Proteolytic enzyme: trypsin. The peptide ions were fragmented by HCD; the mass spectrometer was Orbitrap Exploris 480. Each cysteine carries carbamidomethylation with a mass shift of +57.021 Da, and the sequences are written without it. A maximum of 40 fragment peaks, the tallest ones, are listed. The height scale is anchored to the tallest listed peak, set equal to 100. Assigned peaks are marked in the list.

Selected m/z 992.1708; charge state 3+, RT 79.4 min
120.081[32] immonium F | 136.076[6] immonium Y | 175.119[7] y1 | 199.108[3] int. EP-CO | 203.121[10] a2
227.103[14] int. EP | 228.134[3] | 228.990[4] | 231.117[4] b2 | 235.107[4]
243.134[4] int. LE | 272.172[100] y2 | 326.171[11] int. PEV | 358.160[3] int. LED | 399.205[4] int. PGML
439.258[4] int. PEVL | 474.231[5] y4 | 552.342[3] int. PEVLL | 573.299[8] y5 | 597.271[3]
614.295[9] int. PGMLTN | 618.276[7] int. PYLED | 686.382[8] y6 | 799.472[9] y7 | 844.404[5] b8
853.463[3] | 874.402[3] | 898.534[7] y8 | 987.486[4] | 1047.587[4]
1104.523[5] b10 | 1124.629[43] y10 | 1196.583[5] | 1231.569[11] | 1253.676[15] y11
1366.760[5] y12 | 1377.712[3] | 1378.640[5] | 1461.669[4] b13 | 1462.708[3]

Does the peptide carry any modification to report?
No, there is none to report.

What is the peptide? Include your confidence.
MVPGMLTNPYLEDFIEPEVLLVSDPR, probability 99%

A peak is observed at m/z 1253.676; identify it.
For m/z 1253.676, the assignment is y11: the last 11 residues (EPEVLLVSDPR), charge 1+.

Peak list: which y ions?
y1, y2, y4, y5, y6, y7, y8, y10, y11 and y12.

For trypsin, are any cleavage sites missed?
There are none.

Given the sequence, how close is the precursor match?
From the calculated m/z, 992.1695, an error of +1.3 ppm follows.